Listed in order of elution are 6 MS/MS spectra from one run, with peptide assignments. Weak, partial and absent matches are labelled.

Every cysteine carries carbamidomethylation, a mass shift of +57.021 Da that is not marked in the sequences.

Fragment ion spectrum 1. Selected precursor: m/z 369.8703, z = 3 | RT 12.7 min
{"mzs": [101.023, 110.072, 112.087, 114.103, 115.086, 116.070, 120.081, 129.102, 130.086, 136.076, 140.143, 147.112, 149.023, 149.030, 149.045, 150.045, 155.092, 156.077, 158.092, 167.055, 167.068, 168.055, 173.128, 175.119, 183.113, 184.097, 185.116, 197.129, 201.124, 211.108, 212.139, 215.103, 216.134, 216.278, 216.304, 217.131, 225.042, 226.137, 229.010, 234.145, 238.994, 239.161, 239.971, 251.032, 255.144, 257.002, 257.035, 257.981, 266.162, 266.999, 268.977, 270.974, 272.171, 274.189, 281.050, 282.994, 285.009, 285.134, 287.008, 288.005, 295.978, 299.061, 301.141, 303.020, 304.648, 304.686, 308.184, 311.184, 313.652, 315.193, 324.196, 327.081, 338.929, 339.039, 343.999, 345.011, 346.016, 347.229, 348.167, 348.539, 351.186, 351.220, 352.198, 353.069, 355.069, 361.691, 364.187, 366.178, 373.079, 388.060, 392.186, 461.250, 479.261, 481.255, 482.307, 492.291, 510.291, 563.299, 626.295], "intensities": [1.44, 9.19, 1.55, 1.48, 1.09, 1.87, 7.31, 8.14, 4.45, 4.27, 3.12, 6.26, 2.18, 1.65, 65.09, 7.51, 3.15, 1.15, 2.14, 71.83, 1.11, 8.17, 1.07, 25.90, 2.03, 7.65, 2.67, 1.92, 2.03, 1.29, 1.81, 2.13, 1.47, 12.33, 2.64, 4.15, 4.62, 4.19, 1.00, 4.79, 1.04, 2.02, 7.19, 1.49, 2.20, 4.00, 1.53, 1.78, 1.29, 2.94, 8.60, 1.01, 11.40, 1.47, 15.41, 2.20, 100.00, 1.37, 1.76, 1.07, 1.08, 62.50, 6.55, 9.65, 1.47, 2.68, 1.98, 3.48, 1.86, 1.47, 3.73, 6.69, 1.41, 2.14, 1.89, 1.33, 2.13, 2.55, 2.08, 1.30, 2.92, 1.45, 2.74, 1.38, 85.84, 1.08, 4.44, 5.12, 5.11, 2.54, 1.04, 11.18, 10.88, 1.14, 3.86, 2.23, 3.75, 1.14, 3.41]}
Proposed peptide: HK(+100.02)IM(+15.99)LPPR 90%
Backbone bonds with an ion: 6 of 7
Order not shown by the fragments: H1-K2
Marked peaks: 175.119: y1 | 272.171: y2 | 185.116: y3++ | 482.307: y4 | 366.178: b2 | 479.261: b3 | 626.295: b4 | 313.652: b4++ | 158.092: y1-NH3 | 255.144: y2-NH3 | 352.198: y3-NH3 | 348.167: b2-H2O | 461.250: b3-H2O | 304.648: b4-H2O++ | 348.539: parent-CH4SO+++ | 110.072: Imm-H | 112.087: Imm-R-NH3

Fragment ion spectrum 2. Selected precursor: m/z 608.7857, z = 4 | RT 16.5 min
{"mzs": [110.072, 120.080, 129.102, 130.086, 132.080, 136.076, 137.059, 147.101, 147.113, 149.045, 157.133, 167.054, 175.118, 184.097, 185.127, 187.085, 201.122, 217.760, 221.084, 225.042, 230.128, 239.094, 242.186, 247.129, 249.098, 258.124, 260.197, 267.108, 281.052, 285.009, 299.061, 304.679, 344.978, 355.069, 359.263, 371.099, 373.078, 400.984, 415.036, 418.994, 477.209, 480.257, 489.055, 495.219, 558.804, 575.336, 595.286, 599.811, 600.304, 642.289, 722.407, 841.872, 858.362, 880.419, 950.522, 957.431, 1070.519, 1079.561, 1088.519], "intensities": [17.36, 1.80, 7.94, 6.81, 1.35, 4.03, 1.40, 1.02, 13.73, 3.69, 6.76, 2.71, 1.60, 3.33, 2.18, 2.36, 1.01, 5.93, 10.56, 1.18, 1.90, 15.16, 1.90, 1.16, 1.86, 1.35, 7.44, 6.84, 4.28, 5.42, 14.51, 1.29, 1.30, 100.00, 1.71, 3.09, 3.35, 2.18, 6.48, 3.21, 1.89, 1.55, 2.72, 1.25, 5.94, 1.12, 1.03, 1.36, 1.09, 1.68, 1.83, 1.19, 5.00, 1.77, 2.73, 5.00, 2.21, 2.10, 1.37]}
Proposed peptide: ALLNNSHYYHMAHGK(+100.02)DFASR 90%
Backbone bonds with an ion: 7 of 19
Order not shown by the fragments: A1-L2, L3-H7, Y8-M11, A12-H13, G14-K15, F17-S19
Marked peaks: 175.118: y1 | 480.257: y4 | 595.286: y5 | 880.419: y7 | 1088.519: y9 | 841.872: y13++ | 185.127: b2 | 1070.519: y9-H2O | 157.133: a2 | 110.072: Imm-H | 120.080: Imm-F | 136.076: Imm-Y

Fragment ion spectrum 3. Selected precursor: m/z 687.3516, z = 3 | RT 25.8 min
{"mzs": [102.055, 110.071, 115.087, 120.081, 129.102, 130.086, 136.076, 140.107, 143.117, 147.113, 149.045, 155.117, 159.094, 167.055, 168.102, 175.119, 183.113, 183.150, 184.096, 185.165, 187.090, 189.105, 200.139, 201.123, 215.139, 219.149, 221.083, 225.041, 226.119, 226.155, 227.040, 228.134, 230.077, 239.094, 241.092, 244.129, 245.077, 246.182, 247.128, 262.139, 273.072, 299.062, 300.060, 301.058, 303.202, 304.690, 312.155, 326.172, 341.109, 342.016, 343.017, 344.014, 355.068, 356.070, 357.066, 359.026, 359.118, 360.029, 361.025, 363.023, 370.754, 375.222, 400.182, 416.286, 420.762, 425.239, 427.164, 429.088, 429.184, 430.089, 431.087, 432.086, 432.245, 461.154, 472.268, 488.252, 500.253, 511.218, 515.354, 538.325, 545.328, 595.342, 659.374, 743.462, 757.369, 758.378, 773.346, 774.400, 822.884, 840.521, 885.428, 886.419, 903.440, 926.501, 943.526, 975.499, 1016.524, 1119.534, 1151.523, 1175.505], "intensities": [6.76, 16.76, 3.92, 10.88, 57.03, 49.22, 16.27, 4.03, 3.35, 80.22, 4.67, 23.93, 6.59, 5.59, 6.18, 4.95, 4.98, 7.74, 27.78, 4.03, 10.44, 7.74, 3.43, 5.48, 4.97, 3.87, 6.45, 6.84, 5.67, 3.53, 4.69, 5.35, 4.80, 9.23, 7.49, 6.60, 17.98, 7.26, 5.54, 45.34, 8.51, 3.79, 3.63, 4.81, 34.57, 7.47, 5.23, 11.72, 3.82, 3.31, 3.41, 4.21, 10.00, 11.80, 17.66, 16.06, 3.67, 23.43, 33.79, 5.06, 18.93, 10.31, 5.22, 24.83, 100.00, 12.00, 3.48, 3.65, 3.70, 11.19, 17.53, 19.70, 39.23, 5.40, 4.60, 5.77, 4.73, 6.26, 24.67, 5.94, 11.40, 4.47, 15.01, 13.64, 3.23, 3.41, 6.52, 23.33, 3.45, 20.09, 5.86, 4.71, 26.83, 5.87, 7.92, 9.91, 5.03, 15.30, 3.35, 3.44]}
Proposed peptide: none found

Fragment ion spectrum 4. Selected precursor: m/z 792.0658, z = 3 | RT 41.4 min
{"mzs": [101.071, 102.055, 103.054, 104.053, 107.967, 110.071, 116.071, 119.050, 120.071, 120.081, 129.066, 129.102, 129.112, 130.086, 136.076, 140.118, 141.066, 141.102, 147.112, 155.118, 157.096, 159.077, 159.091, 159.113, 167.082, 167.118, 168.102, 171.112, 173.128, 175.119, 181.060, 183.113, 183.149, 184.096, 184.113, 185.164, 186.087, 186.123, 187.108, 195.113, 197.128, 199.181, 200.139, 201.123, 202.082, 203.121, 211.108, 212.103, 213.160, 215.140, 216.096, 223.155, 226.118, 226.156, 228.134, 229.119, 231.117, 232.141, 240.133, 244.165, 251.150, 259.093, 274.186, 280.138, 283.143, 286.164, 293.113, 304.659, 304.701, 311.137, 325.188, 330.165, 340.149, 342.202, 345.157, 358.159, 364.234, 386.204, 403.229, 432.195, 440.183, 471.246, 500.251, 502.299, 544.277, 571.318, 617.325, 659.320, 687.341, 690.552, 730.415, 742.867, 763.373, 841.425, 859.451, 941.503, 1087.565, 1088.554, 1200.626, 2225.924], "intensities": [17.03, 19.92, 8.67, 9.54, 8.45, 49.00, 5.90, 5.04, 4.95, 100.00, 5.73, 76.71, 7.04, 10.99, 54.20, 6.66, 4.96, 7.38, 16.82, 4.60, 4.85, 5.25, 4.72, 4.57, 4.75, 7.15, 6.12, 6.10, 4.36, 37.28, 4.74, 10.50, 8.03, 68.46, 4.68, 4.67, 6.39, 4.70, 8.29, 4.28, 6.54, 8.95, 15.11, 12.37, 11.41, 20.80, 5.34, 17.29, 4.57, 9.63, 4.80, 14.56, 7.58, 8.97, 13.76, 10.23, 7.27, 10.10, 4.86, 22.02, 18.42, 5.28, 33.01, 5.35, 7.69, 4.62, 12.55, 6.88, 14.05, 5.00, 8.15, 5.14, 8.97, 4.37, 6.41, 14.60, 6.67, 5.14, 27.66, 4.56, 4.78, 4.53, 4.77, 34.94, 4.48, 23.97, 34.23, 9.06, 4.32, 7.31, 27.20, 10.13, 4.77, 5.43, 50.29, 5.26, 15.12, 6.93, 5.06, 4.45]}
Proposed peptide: MVNSNLASVEELK(+100.02)EIDVEVR 99%
Backbone bonds with an ion: 13 of 19
Order not shown by the fragments: M1-V2, N5-L6, A7-E11
Marked peaks: 175.119: y1 | 274.186: y2 | 403.229: y3 | 502.299: y4 | 617.325: y5 | 730.415: y6 | 859.451: y7 | 1087.565: y8 | 544.277: y8++ | 1200.626: y9 | 231.117: b2 | 345.157: b3 | 432.195: b4 | 659.320: b6 | 386.204: y3-NH3 | 203.121: a2 | 340.149: int(VEE-H2O) | 358.159: int(VEE) | 471.246: int(ELK(+100.02)) | 102.055: Imm-E | 104.053: Imm-M | 129.112: Imm-R

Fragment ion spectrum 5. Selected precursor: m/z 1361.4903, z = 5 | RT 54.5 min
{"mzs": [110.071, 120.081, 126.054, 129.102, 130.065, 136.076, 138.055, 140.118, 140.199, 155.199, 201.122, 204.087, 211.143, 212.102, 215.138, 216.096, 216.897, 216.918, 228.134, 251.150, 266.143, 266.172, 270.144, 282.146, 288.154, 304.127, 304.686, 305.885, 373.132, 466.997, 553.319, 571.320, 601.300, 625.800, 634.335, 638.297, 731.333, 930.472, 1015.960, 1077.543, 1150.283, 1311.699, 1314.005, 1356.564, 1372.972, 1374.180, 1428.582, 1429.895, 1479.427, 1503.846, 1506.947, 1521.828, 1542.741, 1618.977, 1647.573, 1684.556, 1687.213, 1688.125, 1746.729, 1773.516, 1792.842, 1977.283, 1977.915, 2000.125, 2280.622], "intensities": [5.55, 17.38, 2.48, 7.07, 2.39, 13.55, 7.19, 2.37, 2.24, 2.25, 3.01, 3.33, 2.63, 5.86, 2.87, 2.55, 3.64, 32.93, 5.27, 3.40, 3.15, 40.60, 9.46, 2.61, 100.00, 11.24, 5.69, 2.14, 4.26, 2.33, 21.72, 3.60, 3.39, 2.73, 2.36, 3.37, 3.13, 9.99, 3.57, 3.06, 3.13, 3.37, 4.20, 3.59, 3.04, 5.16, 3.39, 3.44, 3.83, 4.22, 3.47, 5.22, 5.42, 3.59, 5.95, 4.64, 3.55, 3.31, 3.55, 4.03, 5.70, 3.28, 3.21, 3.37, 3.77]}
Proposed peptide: no confident match

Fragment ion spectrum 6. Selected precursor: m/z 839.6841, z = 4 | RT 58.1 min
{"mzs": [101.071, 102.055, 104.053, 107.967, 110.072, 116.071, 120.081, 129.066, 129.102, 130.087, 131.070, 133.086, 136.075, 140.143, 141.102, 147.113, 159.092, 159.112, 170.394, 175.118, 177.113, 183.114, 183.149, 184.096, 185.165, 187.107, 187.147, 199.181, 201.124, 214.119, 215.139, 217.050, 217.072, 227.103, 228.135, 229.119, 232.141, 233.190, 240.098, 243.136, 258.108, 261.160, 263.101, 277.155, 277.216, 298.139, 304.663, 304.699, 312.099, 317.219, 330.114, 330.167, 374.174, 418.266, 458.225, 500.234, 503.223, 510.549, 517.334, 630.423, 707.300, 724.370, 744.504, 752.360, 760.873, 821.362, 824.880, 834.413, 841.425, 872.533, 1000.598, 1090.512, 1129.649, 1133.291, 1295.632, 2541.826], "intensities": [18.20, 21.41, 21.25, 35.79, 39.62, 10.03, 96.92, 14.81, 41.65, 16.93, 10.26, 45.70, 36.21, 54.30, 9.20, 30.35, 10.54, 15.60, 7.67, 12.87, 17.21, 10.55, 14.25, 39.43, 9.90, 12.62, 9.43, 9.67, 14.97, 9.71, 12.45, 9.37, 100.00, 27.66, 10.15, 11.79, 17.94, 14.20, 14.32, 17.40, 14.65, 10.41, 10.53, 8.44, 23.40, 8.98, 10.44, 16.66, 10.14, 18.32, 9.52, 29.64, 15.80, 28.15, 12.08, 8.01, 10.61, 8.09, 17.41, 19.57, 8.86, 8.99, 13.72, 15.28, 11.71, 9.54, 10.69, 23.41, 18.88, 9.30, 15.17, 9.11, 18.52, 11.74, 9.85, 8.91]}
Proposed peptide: TK(+100.02)QFAPIHAEAPEFIEMSVEQEILVTGIK 90%
Backbone bonds with an ion: 11 of 28
Order not shown by the fragments: T1-K2, F4-E13, I15-V19, Q21-I23, G27-I28
Marked peaks: 147.113: y1 | 317.219: y3 | 159.112: y3++ | 418.266: y4 | 517.334: y5 | 630.423: y6 | 1000.598: y9 | 1129.649: y10 | 330.167: b2 | 458.225: b3 | 760.873: b13++ | 834.413: b14++ | 129.102: y1-H2O | 130.087: y1-NH3 | 201.124: y4-NH3++ | 752.360: b13-NH3++ | 298.139: int(EAP) | 374.174: int(PEF) | 500.234: int(EQEI) | 101.071: Imm-Q | 102.055: Imm-E | 104.053: Imm-M | 110.072: Imm-H | 120.081: Imm-F

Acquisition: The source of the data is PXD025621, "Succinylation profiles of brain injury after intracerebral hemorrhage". The sample comes from Mus musculus. Protease: trypsin. Instrument: Q Exactive HF, HCD.